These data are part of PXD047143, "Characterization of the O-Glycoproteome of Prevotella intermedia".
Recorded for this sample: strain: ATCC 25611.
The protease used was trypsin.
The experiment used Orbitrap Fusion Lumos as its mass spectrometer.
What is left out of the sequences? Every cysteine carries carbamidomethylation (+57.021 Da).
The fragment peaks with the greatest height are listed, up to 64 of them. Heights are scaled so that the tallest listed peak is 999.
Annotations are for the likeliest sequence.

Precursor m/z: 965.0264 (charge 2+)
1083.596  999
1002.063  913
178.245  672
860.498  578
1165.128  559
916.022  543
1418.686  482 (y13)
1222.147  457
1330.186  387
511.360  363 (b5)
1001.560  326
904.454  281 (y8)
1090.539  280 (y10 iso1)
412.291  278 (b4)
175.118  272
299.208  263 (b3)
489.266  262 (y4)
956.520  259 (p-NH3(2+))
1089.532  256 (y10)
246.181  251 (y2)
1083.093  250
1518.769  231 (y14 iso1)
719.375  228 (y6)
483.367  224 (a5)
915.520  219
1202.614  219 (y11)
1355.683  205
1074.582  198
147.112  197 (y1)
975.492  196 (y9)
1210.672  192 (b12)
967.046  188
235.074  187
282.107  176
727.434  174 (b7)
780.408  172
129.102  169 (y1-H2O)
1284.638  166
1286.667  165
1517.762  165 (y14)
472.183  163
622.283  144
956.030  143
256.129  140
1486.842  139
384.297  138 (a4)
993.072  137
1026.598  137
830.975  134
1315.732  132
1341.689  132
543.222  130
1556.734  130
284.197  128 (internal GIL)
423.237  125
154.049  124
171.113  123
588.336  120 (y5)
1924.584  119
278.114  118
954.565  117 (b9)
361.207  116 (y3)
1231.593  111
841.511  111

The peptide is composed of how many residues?
18 residues in total.

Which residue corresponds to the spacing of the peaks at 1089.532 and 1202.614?
Subtraction gives 113.082, which matches the residue mass of leucine or isoleucine (L/I) (113.084).

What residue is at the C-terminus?
Residue: lysine (K).

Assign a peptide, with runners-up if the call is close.
KGILVSEINAGQMVQDVK 99%

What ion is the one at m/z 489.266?
m/z 489.266 corresponds to y4, i.e. the last 4 residues (QDVK), charge 1+.

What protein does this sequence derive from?
2-oxoglutarate oxidoreductase, alpha subunit (PI172_1318, A0AAD1BJ43), residues 309 to 326; number of other genes with the same peptide: 1.

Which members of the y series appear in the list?
y1, y2, y3, y4, y5, y6, y8, y9, y10, y11, y13 and y14.

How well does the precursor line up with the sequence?
That is an error of -1.0 ppm, since the calculated m/z is 965.0273.